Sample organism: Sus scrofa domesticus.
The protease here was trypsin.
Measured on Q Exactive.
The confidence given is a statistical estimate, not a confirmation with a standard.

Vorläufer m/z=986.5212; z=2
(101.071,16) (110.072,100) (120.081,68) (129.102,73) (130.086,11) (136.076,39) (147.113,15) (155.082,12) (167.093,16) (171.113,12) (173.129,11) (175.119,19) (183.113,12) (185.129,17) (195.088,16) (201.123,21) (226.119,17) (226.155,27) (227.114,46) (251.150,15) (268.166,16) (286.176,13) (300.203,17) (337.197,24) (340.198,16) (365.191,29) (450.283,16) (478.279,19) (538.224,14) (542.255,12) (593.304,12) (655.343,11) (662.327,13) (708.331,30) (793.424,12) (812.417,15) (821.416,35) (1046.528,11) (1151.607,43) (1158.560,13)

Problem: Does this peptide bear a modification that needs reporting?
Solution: None.

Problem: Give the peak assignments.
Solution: y2+ +HA (227.11), y3+ +L (340.20), y5+ +SD (542.26), y6+ +L (655.34), y12+ (1151.61), b2+ +AV (171.11), b4+ +GH (365.19), b5+ +L (478.28), b6+ +D (593.30), b7+ +D (708.33), b8+ +L (821.42), b11+ +PGA (1046.53), a4+ (337.20), a5+ (450.28), a8+ (793.42), int. PG (155.08), int. GH-CO (167.09), int. LS-CO (173.13), int. LS-H2O (183.11), int. AL (185.13), int. GH (195.09), int. LS (201.12), int. PGA (226.12), int. HL (251.15), int. LPG (268.17), H immonium (110.07)

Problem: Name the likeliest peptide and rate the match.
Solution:
1. AVGHLDDLPGALSALSDLHA	90%

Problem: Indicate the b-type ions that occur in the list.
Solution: b2, b4, b5, b6, b7, b8 and b11.

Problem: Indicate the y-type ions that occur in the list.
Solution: y2, y3, y5, y6 and y12.

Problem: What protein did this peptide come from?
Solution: Hemoglobin subunit alpha (HBA, P01965), residues 69 to 88; the same sequence is also encoded elsewhere (other genes: 4).

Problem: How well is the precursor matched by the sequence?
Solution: The error is +11.0 ppm relative to the theoretical m/z of 986.5104.